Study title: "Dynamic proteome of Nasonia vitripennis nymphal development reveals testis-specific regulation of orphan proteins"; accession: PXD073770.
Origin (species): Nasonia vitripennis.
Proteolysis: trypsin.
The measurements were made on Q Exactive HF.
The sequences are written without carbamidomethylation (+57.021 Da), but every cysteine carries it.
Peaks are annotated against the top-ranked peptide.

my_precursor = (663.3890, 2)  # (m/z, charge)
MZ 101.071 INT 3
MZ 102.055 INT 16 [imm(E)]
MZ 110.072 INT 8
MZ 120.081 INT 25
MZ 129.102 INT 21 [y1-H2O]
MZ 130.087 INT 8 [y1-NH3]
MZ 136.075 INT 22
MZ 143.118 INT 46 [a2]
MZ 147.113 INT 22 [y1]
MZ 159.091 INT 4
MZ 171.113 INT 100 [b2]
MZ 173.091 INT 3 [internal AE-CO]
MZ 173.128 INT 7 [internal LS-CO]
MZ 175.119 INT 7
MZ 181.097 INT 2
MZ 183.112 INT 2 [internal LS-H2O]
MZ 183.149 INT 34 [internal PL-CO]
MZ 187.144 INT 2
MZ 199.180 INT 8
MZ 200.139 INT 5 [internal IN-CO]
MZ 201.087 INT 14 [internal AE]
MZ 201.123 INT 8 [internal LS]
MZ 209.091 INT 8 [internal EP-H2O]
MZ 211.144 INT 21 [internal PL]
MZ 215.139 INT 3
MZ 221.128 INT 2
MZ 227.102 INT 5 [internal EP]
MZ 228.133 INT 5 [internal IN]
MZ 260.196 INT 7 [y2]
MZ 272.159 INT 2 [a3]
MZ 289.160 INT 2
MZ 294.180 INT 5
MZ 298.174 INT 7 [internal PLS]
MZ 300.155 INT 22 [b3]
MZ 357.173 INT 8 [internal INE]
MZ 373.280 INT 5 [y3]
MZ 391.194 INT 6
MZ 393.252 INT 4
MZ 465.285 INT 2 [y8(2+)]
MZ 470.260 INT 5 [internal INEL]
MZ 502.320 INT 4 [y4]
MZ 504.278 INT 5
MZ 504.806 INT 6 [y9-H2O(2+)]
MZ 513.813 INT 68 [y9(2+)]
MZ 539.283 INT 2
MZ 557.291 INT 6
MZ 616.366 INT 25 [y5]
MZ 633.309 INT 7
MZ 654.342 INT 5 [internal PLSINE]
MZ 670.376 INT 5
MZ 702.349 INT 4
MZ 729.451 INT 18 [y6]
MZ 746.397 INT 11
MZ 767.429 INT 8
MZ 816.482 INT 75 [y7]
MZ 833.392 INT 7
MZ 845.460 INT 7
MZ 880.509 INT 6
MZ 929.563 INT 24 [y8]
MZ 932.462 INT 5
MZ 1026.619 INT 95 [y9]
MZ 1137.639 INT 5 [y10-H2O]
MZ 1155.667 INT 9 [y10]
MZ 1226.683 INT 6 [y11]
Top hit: VAEPLSINELIK
Estimated confidence: 99%
Other candidates: none in contention
Modifications: none; Intensity explained: 80%; Backbone bonds with an ion: 11 of 11; Taxon: Nasonia vitripennis; Order not shown by the fragments: none